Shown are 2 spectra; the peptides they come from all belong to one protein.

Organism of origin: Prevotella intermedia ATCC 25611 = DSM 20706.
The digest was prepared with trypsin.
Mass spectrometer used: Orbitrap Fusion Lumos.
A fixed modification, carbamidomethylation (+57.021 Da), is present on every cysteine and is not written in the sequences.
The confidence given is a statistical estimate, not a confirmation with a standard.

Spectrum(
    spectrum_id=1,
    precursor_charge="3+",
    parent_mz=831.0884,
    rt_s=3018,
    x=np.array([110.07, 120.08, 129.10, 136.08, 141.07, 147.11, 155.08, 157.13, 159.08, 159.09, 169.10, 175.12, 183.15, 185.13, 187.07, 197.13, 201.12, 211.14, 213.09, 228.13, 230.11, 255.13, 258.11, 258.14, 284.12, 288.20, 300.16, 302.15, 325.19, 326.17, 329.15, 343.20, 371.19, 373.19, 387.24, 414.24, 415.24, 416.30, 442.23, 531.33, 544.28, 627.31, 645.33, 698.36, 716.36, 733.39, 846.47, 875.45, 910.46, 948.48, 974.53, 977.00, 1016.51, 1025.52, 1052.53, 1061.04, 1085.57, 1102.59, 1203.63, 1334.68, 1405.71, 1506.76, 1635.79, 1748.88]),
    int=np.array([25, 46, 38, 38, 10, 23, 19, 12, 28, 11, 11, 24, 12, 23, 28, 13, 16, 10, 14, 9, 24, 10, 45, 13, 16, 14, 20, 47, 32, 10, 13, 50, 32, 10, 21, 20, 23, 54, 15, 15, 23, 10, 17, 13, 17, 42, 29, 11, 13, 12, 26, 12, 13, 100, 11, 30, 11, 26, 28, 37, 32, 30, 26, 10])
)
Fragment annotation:
- imm(F), 120.08
- y1-H2O, 129.10
- y1, 147.11
- int(PG), 155.08
- int(AI-CO), 157.13
- a2, 159.08
- int(AP), 169.10
- int(AI), 185.13
- b2, 187.07
- int(LS), 201.12
- a3, 230.11
- b3, 258.11
- int(N(+0.98)AI), 300.16
- int(PGF), 302.15
- a4, 343.20
- b4, 371.19
- int(APGF), 373.19
- a5, 414.24
- int(PGFI), 415.24
- y3, 416.30
- b5, 442.23
- y4, 531.33
- int(PGFIE), 544.28
- int(PGFIET), 645.33
- y6-NH3, 716.36
- y6, 733.39
- y7, 846.47
- y16++, 948.48
- y8, 974.53
- y17++, 977.00
- y18-H2O++, 1016.51
- y18++, 1025.52
- y19-NH3++, 1052.53
- y19++, 1061.04
- y9, 1102.59
- y10, 1203.63
- y11, 1334.68
- y12, 1405.71
- y13, 1506.76
- y14, 1635.79
- y15, 1748.88
Proposed peptide: AN(+0.98)AIAPGFIETAMTQQLSDDIRK
Match probability: 0.98

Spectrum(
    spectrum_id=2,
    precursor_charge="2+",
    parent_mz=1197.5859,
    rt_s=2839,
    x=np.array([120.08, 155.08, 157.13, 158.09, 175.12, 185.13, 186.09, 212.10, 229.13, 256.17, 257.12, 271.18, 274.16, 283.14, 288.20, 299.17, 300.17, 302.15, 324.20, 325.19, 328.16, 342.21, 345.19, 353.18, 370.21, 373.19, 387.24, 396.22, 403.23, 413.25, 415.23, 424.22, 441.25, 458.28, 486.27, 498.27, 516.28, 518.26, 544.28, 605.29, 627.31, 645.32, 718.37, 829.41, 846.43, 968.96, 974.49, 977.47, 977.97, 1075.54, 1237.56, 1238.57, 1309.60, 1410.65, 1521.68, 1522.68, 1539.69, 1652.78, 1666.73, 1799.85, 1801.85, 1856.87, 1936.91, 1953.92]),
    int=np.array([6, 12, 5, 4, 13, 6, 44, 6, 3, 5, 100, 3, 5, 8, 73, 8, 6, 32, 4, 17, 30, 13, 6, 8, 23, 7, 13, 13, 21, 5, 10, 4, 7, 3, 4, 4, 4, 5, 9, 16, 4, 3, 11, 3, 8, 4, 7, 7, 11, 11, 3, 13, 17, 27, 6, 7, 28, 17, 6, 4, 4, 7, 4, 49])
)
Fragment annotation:
- imm(F), 120.08
- int(PG), 155.08
- int(AI-CO), 157.13
- a2, 158.09
- y1, 175.12
- int(AI), 185.13
- b2, 186.09
- a3, 229.13
- int(AIA), 256.17
- b3, 257.12
- y2-NH3, 271.18
- y2, 288.20
- int(NAI), 299.17
- int(PGF), 302.15
- a4, 342.21
- b4-NH3, 353.18
- b4, 370.21
- int(APGF), 373.19
- y3, 403.23
- a5, 413.25
- int(PGFI), 415.23
- b5-NH3, 424.22
- b5, 441.25
- y4, 518.26
- int(PGFIE), 544.28
- y5, 605.29
- int(PGFIET), 645.32
- y6, 718.37
- y7-NH3, 829.41
- y7, 846.43
- y17-NH3++, 968.96
- y8, 974.49
- y17++, 977.47
- y17++ isotope, 977.97
- y9, 1075.54
- y10, 1238.57
- y11, 1309.60
- y12, 1410.65
- y13-H2O, 1521.68
- y13-NH3, 1522.68
- y13, 1539.69
- y14, 1652.78
- y15, 1799.85
- y16, 1856.87
- y17-NH3, 1936.91
- y17, 1953.92
Proposed peptide: ANAIAPGFIETAM(+31.99)TQQLSDDIR
Match probability: 0.90

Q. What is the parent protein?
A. 3-oxoacyl-[acyl-carrier-protein] reductase (fabG, A0A0H5BA35).

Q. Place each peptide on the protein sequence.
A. ANAIAPGFIETAMTQQLSDDIR (181-202), ANAIAPGFIETAMTQQLSDDIRK (181-203).

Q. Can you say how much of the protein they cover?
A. Coverage = 23/248 residues = 9%.